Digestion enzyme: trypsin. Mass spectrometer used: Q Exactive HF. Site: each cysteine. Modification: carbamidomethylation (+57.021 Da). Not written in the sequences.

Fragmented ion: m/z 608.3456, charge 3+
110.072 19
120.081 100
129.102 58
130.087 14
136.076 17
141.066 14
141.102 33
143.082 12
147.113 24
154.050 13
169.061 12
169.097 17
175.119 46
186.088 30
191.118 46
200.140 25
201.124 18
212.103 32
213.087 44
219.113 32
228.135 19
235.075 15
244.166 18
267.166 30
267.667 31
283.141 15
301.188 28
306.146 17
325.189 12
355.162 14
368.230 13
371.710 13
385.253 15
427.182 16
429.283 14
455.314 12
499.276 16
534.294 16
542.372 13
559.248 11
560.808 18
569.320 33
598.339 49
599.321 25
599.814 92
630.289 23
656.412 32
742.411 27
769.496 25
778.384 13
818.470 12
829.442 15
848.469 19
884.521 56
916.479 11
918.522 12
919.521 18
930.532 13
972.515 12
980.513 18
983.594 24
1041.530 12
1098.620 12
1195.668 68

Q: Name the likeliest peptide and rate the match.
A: APKISMPDVDLNLKGPK (good, 90%)

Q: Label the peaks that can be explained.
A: y(1)-18 (129.102); y(1)-17 (130.087); a(2) (141.102); y(1) (147.113); b(2) (169.097); y(2) (244.166); y(3) (301.188); y(7)(2+) (385.253); internal PDVD (427.182); y(4) (429.283); y(5) (542.372); y(11)(2+) (598.339); y(6) (656.412); y(7) (769.496); y(8) (884.521); y(9) (983.594); y(10) (1098.620); y(11) (1195.668)

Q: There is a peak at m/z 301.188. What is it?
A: Identity of m/z 301.188: y(3) - the last 3 residues (GPK), charge 1+.